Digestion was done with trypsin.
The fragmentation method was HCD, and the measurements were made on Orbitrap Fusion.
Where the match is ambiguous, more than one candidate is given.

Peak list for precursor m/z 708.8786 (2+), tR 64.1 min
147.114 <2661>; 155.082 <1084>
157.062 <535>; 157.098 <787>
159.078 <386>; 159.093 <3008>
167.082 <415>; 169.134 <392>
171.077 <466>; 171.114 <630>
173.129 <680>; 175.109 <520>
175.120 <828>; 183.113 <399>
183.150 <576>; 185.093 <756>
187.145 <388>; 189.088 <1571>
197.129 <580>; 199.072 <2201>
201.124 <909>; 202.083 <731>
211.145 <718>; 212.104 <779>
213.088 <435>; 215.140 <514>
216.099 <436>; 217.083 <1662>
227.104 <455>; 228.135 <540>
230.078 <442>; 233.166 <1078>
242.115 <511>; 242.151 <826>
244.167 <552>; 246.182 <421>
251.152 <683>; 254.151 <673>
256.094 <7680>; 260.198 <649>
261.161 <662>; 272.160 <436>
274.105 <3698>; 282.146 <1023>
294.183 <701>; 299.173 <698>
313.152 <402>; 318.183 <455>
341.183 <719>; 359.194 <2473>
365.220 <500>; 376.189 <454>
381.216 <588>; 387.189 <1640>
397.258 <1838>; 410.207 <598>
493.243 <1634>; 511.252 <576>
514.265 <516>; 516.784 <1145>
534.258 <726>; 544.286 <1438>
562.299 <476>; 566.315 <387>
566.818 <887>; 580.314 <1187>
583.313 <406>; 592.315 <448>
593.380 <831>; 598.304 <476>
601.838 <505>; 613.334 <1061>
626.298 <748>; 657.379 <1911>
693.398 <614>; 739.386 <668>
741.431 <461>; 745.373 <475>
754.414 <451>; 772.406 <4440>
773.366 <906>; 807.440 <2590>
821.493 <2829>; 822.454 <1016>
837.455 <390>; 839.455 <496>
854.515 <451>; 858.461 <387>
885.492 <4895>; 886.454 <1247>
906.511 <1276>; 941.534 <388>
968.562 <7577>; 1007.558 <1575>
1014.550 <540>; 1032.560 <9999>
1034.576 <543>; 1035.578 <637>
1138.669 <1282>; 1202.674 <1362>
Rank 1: (-17.03)-QGLQTVNLSQAFK
Confidence: 0.90
Modifications: cyclisation to pyroglutamate on the N-terminus; Elemental formula: C63H101N17O20; Calculated mass: 1415.7409 Da; Mass error: +1.2 ppm; Matched intensity: 14%; Backbone bonds with an ion: 9 of 12; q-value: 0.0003; Residues whose order the peaks leave open: Q1-L3, S9-Q10
Fragment annotation: 147.11 = y1, 254.15 = a3, 282.15 = b3, 294.18 = y2, 365.22 = y3, 410.21 = b4, 493.24 = b5-H2O, 511.25 = b5, 562.30 = y5-H2O, 580.31 = y5, 592.32 = b6-H2O, 693.40 = y6, 807.44 = y7, 837.46 = b8, 906.51 = y8, 1007.56 = y9
Further peaks fit a co-eluting peptide: DTGIFLDLM(+15.99)HLK (2+), giving 217.08 = b2, 260.20 = y2, 274.11 = b3, 387.19 = b4, 397.26 = y3, 534.26 = b5, 657.38 = y5, 772.41 = y6, 885.49 = y7, 1032.56 = y8, 1202.67 = y10